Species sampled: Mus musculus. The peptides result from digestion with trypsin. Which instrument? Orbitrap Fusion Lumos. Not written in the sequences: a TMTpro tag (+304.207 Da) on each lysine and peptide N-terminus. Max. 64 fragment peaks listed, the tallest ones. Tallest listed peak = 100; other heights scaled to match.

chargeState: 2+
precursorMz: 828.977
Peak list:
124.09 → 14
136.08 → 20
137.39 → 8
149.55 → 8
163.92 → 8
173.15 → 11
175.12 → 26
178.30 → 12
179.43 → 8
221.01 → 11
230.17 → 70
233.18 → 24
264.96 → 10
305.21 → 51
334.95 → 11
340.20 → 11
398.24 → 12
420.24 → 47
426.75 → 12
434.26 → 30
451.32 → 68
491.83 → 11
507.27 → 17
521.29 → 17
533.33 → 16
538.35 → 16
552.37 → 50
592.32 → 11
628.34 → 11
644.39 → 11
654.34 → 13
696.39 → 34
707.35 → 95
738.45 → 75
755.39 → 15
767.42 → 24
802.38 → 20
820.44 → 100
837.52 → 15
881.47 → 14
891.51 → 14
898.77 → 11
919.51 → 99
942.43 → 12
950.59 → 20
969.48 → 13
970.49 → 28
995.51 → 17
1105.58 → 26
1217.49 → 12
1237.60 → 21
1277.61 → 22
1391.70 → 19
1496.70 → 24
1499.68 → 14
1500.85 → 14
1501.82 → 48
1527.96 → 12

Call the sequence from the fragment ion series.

The precursor, m/z 828.977 with charge state 2+, has neutral mass 1655.939 Da.

y ions, from the C-terminus, starting at water plus a proton (19.018):
y1 451.32: +432.30 = K(+304.21)
y2 552.37: +101.05 = T
y3 738.45: +186.08 = W
y4 837.52: +99.07 = V
y5 950.59: +113.07 = L/I
Mass difference, last y ion to MH+: 706.36 = unidentified residues

From a start of one proton (1.007), the b ions read from the N-terminal end:
b1 434.26: +433.25 = E with the terminal +304.21
b2 521.29: +87.03 = S
b3 592.32: +71.03 = A
b4 707.35: +115.03 = D
b5 820.44: +113.09 = L/I
b6 919.51: +99.07 = V
b7 1105.58: +186.07 = W
From the last b ion up to MH+ less water: 533.36 = possibly K(+304.21) + T (order not shown)

ESADLVWTK is the matched peptide, and its calculated mass is 1655.938 Da. The masses do not tell L from I, so that choice is not read from the ladders.

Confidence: confident
Fragment annotation:
m/z 451.32: y(1) +K
m/z 552.37: y(2) +T
m/z 738.45: y(3) +W
m/z 837.52: y(4) +V
m/z 950.59: y(5) +L
m/z 434.26: b(1) +E
m/z 521.29: b(2) +S
m/z 592.32: b(3) +A
m/z 707.35: b(4) +D
m/z 820.44: b(5) +L
m/z 919.51: b(6) +V
m/z 1105.58: b(7) +W
m/z 891.51: a(6)
m/z 305.21: whole tag